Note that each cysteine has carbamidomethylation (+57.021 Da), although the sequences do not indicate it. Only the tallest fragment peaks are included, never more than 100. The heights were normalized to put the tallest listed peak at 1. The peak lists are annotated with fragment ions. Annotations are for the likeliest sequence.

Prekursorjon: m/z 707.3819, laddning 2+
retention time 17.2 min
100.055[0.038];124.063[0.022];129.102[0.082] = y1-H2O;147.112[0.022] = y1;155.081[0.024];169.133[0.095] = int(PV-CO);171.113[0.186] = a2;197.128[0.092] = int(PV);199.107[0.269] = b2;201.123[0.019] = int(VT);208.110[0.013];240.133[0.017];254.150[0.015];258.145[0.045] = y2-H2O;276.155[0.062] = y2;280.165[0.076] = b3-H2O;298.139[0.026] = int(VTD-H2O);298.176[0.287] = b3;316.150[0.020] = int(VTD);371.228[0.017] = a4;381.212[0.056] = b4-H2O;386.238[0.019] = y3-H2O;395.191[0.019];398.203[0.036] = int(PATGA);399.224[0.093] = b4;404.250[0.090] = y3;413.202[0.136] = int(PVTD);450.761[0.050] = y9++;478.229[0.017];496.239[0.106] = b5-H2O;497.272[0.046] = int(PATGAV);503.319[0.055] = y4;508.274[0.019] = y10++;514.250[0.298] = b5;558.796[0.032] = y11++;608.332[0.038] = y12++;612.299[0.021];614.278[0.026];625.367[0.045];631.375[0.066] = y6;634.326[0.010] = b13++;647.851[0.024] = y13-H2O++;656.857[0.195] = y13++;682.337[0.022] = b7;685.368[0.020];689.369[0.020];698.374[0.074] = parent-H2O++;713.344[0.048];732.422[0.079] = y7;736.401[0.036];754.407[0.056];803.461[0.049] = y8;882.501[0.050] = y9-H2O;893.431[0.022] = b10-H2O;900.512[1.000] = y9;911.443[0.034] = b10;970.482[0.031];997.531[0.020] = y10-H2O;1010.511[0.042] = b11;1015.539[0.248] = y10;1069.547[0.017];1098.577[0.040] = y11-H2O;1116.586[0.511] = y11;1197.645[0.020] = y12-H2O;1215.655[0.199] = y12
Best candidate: TPVTDPATGAVKEK [99%]
Precursor error: -1.3 ppm
Bond coverage: 12 of 13
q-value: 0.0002
Source protein: Very long-chain specific acyl-CoA dehydrogenase, mitochondrial (ACADVL, P49748)
Protein positions: 265-278
Organism: Homo sapiens

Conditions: Sampled organism(s): Homo sapiens. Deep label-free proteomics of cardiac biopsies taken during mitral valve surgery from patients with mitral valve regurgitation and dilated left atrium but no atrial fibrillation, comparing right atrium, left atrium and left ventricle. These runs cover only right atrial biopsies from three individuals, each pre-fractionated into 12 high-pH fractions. Sample conditions: material: right atrium biopsy; clinical group: mitral valve regurgitation; fraction: 3. Digested with trypsin. The instrument was Q Exactive, and the fragmentation method was HCD.